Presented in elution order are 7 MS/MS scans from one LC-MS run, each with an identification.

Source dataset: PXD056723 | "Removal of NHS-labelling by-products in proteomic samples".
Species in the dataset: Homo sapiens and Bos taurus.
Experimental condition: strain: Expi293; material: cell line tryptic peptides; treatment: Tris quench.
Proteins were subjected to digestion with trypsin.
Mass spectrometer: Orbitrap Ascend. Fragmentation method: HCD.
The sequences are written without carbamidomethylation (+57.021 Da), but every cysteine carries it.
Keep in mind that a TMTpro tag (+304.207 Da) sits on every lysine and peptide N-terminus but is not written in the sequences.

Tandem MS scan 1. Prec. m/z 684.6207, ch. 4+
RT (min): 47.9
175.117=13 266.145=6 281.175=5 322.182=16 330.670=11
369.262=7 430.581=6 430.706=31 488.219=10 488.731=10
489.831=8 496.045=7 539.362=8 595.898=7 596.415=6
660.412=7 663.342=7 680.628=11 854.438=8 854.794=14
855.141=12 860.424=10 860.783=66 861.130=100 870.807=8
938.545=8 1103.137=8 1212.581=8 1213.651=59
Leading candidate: KIQVLQQQADDAEERAER
Est. probability: 0.90
Chemical formula: C103[13C]14H197N31[15N]4O39; Order not fixed by the main ion series: I2-Q3, Q6-D10, A12-E13, R15-E17
Peak annotations: y7(2+) at 430.706, y1 at 175.117, y5(2+) at 330.670, y7 at 860.424, y8(2+) at 488.219, b4(2+) at 539.362, b11(2+) at 938.545, b3(2+) at 489.831, b1(2+) at 369.262, b5(2+) at 595.898, y4(2+) at 266.145

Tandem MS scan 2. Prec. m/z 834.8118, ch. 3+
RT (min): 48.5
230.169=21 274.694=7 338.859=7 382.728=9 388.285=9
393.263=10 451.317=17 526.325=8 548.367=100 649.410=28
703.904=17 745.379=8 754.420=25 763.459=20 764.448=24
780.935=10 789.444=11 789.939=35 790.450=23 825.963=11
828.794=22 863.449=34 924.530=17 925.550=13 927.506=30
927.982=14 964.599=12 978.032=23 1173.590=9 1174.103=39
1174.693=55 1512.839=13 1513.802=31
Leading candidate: KLNSPEETAFQTPK
Est. probability: 0.90
Chemical formula: C94[13C]21H187N21[15N]6O33; Order not fixed by the main ion series: K1-E7, F10-Q11
Peak annotations: y2 at 548.367, b9(2+) at 789.939, b11(2+) at 927.506, y3 at 649.410, b8(2+) at 754.420, b12(2+) at 978.032, prec-H2O(3+) at 828.794, b7(2+) at 703.904, y1 at 451.317, y5 at 924.530, b9-H2O(2+) at 780.935, y2(2+) at 274.694

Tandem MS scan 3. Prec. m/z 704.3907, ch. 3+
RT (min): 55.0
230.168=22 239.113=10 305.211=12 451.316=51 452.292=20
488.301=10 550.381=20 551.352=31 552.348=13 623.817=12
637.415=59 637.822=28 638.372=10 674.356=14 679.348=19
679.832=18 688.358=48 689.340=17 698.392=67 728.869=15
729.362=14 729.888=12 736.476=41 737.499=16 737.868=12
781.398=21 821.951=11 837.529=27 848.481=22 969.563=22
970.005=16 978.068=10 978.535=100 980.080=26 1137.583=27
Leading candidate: FVPAEMGTHTVSVK
Est. probability: 0.99
Chemical formula: C83[13C]14H157N19[15N]4O26S; Protein match: Filamin-A (FLNA, P21333); Taxon: Homo sapiens; Order not fixed by the main ion series: F1-V2, P3-E5, M6-T8
Peak annotations: prec-H2O(3+) at 698.392, y3 at 637.415, y1 at 451.316, b10(2+) at 688.358, y4 at 736.476, b2 at 551.352, b9(2+) at 637.822, b8 at 1137.583, y5 at 837.529, b5 at 848.481, b12(2+) at 781.398, y2 at 550.381, b10-H2O(2+) at 679.348, b11-H2O(2+) at 728.869, tag ion at 305.211, b11(2+) at 737.868, y13-NH3(2+) at 821.951, int. TH at 239.113

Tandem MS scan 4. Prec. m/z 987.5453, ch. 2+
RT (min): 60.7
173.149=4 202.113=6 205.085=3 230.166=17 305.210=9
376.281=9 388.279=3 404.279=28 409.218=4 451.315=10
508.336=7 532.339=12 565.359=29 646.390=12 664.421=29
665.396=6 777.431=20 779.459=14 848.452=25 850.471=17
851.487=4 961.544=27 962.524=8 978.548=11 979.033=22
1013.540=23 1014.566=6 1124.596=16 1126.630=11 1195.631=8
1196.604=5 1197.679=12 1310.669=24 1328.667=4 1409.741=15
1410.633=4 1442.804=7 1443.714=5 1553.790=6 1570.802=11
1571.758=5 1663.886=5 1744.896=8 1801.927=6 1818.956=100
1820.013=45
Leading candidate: VQNMALYADVGGK
Est. probability: 0.99
Chemical formula: C75[13C]14H146N18[15N]4O25S; Protein match: Translocon-associated protein subunit delta (SSR4, P51571); Taxon: Homo sapiens; Order not fixed by the main ion series: none
Peak annotations: y4 at 664.421, y3 at 565.359, b1 at 404.279, b6 at 961.544, b5 at 848.452, b9 at 1310.669, y7 at 1013.540, prec-NH3(2+) at 979.033, b4 at 777.431, y6 at 850.471, b7 at 1124.596, b10 at 1409.741, y5 at 779.459, b3 at 646.390, y9 at 1197.679, b2 at 532.339, prec-H2O(2+) at 978.548, y8 at 1126.630, y12 at 1570.802, y1 at 451.315, tag ion at 305.210, a1 at 376.281, b8 at 1195.631, y2 at 508.336, y12-NH3 at 1553.790

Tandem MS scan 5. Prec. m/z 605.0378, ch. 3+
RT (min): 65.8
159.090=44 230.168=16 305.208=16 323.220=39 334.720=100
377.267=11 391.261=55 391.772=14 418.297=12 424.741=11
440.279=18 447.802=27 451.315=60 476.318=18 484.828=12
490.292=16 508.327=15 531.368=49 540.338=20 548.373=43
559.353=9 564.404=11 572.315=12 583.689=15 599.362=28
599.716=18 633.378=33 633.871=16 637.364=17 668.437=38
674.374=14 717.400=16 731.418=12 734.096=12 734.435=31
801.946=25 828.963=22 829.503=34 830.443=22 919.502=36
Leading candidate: ILHLLGQEGPK
Est. probability: 0.99
Chemical formula: C71[13C]14H143N17[15N]4O21; Protein match: Coatomer subunit gamma-1 (COPG1, Q9Y678); Taxon: Homo sapiens; Order not fixed by the main ion series: E8-G9
Peak annotations: b3(2+) at 334.720, y1 at 451.315, b4(2+) at 391.261, b2 at 531.368, y2 at 548.373, b3 at 668.437, y6 at 919.502, b9(2+) at 633.378, y4 at 734.435, prec-NH3(3+) at 599.362, b5(2+) at 447.802, b7(2+) at 540.338, b6(2+) at 476.318, y4-NH3 at 717.400, b1 at 418.297

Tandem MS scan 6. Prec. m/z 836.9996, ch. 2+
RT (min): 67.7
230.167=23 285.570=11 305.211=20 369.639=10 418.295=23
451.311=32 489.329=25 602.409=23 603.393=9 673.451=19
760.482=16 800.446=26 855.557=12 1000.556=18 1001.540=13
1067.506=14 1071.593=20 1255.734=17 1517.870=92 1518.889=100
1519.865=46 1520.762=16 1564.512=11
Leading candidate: LALASLGYEK
Est. probability: 0.99
Chemical formula: C65[13C]14H131N13[15N]4O21; Order not fixed by the main ion series: G7-E9
Peak annotations: y1 at 451.311, y4 at 800.446, b2 at 489.329, b3 at 602.409, b1 at 418.295, y7 at 1071.593, tag ion at 305.211, b4 at 673.451, y6 at 1000.556, y9 at 1255.734, b5 at 760.482, b6-H2O at 855.557

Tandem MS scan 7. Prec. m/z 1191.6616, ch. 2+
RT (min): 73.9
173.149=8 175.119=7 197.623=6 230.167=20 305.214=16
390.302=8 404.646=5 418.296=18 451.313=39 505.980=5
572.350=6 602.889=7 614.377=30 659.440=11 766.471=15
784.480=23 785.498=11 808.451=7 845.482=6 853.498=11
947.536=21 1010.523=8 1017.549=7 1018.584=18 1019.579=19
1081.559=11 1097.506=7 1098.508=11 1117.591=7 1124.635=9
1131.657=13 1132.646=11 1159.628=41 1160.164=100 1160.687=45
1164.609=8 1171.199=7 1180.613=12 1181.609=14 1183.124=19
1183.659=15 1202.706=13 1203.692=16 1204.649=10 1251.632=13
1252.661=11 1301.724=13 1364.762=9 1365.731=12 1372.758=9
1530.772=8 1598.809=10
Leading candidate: LM[Oxidation]NETTAVALAYGIYK
Est. probability: 0.99
Chemical formula: C96[13C]14H178N20[15N]4O31S; Order not fixed by the main ion series: M2-T6, G13-I14
Peak annotations: y1 at 451.313, y2 at 614.377, y4 at 784.480, y5 at 947.536, prec-NH3(2+) at 1183.124, y6 isotope at 1019.579, y6 at 1018.584, b1 at 418.296, tag ion at 305.214, y4-H2O at 766.471, b8 isotope at 1181.609, y7 at 1131.657, y8 at 1202.706, b9 at 1251.632, b8 at 1180.613, b7 at 1081.559, b12 at 1598.809, b10 at 1364.762, a1 at 390.302, b6 at 1010.523, b7-CH4SO at 1017.549